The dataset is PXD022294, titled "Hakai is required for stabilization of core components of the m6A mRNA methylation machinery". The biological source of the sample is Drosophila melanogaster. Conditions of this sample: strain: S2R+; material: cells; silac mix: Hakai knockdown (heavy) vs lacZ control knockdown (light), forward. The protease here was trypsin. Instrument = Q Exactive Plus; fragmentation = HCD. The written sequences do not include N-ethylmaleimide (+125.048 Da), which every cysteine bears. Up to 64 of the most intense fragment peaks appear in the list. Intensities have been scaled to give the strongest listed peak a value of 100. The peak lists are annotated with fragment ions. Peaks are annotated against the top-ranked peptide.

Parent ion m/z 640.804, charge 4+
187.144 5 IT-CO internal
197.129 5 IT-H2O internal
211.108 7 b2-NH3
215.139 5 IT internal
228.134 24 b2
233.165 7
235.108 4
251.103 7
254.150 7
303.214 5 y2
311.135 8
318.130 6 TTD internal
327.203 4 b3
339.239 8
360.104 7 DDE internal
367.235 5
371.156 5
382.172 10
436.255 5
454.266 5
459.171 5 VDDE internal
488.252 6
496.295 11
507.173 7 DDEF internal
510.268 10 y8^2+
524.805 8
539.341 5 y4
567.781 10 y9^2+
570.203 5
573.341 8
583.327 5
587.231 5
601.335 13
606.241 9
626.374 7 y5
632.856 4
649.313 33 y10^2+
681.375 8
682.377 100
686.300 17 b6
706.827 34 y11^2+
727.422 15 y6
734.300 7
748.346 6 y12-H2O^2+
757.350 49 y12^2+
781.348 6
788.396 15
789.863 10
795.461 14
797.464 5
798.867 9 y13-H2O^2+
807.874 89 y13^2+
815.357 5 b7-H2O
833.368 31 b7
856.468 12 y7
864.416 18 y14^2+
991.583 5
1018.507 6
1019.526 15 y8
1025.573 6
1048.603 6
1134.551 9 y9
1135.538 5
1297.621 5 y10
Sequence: VQVDDEFITTDYDYQ[Deamidated]TSHVKR (very strong, 99%)
PTMs: deamidation on Q15; Formula: C112H166N28O41; Monoisotopic mass: 2559.1765 Da; Matched intensity: 58%; Bond coverage: 15 of 20; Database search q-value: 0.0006; Order not shown by the fragments: V1-Q2, D4-E6, H18-V19, K20-R21